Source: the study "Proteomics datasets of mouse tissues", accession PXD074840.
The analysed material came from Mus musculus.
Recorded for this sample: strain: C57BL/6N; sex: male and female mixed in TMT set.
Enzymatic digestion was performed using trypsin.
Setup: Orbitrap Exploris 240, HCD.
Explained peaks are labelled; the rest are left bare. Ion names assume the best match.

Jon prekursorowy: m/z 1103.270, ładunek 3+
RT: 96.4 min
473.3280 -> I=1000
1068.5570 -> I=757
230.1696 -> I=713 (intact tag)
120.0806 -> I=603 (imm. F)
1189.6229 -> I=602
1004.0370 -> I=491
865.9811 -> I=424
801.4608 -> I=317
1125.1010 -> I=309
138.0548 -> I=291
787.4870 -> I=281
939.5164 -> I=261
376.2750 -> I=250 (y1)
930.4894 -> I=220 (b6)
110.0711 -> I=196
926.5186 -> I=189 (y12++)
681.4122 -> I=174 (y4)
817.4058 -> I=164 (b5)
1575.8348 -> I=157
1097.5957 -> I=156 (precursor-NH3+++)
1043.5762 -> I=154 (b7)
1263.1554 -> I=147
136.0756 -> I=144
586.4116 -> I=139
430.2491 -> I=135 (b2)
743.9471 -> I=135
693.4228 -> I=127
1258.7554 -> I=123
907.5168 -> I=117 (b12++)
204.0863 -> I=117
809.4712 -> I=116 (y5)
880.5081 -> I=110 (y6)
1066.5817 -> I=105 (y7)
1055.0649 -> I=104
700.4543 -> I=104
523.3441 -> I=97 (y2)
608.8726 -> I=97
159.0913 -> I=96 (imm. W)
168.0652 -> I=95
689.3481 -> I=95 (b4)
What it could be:
- [TMT6plex]-AEMQQILQGLDK[TMT6plex]VAEEWAQGTFK[TMT6plex]	99%
Modifications: a TMT 6/10/11-plex tag on the N-terminus, a TMT 6/10/11-plex tag on K12 and a TMT 6/10/11-plex tag on K23
Elemental formula: C140[13C]12H242N33[15N]3O43S
Monoisotopic mass: 3306.7891 Da
Bonds covered: 13 of 22
Neutral mass: 3306.788 Da